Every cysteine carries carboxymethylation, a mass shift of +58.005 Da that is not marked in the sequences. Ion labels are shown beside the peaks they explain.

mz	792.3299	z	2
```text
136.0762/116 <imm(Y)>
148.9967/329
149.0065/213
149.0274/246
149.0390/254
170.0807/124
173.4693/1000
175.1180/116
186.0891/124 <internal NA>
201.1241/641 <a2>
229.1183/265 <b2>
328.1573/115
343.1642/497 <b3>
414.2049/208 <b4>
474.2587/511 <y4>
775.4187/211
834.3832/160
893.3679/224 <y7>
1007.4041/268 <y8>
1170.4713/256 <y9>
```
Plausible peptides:
* DINAYNCEEPTEK [confident, 99%]
Chemical formula: C65H98N16O28S | Intensity explained: 53% | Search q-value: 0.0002 | Source protein: Peroxiredoxin-6 (PRDX6, P30041) | Location: 85-97 | Taxon: Homo sapiens | Order not shown by the fragments: D1-I2, C7-E9, P10-K13

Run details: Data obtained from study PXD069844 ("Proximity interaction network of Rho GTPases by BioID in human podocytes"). The sample under study is from Homo sapiens. Sample details: material: immortalized podocytes, streptavidin pulldown; treatment: BioID bait Rac1; genotype: wild type. The proteins had been digested by trypsin. Instrument | Orbitrap Fusion.